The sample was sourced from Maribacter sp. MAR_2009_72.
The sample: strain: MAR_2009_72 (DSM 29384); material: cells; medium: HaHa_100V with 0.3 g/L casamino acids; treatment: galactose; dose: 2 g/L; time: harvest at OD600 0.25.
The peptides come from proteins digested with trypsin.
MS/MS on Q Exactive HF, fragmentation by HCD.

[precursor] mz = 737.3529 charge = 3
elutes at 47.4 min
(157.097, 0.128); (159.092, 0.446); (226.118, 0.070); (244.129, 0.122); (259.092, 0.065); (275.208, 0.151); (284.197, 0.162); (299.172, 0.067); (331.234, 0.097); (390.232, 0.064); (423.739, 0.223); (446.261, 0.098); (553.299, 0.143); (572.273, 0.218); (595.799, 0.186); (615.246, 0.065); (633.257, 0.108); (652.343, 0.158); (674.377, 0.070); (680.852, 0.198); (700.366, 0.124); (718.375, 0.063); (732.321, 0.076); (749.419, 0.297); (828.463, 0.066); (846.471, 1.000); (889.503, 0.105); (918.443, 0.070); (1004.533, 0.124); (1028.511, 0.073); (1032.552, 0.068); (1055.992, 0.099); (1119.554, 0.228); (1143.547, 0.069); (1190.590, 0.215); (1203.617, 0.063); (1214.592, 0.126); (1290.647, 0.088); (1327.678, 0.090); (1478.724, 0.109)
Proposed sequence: VGSMEEVSTSGNWPPVYDKK
Certainty: 0.99
Also possible: nothing close
Mods: none
Calculated mass: 2209.0361 Da
Precursor error: +0.3 ppm
Explained intensity: 64%
Backbone bonds with an ion: 14 of 19
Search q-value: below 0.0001
Measured neutral mass: 2209.037 Da
Peak labels:
(157.097, 0.128) b2; (159.092, 0.446) imm(W); (226.118, 0.070) b3-H2O; (244.129, 0.122) b3; (259.092, 0.065) internal EE; (275.208, 0.151) y2; (284.197, 0.162) ?; (299.172, 0.067) ?; (331.234, 0.097) ?; (390.232, 0.064) y3; (423.739, 0.223) y7++; (446.261, 0.098) ?; (553.299, 0.143) y4; (572.273, 0.218) internal PPVYD; (595.799, 0.186) ?; (615.246, 0.065) b6-H2O; (633.257, 0.108) b6; (652.343, 0.158) ?; (674.377, 0.070) ?; (680.852, 0.198) ?; (700.366, 0.124) internal PPVYDK; (718.375, 0.063) ?; (732.321, 0.076) b7; (749.419, 0.297) y6; (828.463, 0.066) y7-H2O; (846.471, 1.000) y7; (889.503, 0.105) ?; (918.443, 0.070) y16++; (1004.533, 0.124) ?; (1028.511, 0.073) ?; (1032.552, 0.068) y8; (1055.992, 0.099) y19++; (1119.554, 0.228) ?; (1143.547, 0.069) ?; (1190.590, 0.215) ?; (1203.617, 0.063) y10; (1214.592, 0.126) ?; (1290.647, 0.088) y11; (1327.678, 0.090) ?; (1478.724, 0.109) y13